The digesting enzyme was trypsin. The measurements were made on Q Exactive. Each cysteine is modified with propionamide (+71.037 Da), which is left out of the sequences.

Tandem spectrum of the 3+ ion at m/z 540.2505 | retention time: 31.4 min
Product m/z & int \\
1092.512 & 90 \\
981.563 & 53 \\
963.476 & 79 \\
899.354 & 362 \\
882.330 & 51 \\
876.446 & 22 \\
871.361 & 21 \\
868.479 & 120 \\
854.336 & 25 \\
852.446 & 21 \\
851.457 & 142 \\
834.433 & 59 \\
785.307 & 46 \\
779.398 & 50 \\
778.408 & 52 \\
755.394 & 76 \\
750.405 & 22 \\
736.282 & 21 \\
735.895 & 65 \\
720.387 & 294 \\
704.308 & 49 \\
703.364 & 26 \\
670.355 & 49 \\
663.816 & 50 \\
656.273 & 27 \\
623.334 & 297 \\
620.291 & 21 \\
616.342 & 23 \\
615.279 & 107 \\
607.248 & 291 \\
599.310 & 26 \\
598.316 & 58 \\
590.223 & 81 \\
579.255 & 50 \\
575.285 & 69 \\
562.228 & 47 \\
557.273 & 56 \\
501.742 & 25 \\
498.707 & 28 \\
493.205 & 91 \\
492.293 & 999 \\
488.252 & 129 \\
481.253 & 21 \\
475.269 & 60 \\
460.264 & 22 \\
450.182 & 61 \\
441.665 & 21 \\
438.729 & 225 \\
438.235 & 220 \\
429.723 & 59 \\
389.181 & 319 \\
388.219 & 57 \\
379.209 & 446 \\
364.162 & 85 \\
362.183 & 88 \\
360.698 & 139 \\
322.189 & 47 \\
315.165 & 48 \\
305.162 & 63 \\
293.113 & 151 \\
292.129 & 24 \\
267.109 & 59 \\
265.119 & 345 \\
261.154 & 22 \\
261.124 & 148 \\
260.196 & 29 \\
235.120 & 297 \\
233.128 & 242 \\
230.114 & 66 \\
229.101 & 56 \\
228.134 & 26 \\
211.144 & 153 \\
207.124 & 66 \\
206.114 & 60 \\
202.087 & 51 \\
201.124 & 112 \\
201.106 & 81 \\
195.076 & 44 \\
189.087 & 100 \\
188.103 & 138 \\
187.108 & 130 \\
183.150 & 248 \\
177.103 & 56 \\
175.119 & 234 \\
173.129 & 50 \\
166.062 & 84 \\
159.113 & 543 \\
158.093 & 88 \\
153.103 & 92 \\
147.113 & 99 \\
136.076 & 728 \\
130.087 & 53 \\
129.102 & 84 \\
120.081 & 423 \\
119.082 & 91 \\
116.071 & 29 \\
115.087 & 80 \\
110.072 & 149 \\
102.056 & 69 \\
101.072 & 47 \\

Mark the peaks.
175.119 -> y1, 322.189 -> y2, 379.209 -> y3, 492.293 -> y4, 623.334 -> y5, 720.387 -> y6, 360.698 -> y6++, 834.433 -> y7, 963.476 -> y8, 1092.512 -> y9, 663.816 -> y11++, 293.113 -> b2, 656.273 -> b5, 785.307 -> b6, 899.354 -> b7, 450.182 -> b7++, 498.707 -> b8++, 158.093 -> y1-NH3, 305.162 -> y2-NH3, 362.183 -> y3-NH3, 475.269 -> y4-NH3, 703.364 -> y6-NH3, 882.330 -> b7-NH3, 441.665 -> b7-NH3++, 265.119 -> a2, 871.361 -> a7, 201.106 -> internal PM-CO, 207.124 -> internal PH-CO, 229.101 -> internal PM, 235.120 -> internal PH, 267.109 -> internal HE, 364.162 -> internal EPH, 493.205 -> internal EPHE, 607.248 -> internal PHEEN, 102.056 -> immonium E, 110.072 -> immonium H, 120.081 -> immonium F, 136.076 -> immonium Y

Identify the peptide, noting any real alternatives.
YEPHEENPMLGFR (confident)

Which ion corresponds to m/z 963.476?
Identity of m/z 963.476: y8 - the last 8 residues (ENPMLGFR), charge 1+.

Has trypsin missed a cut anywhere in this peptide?
None were missed.

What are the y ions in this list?
y1, y2, y3, y4, y5, y6, y7, y8, y9 and y11.

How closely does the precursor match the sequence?
The calculated value is m/z 540.2488, and the resulting error is +3.1 ppm.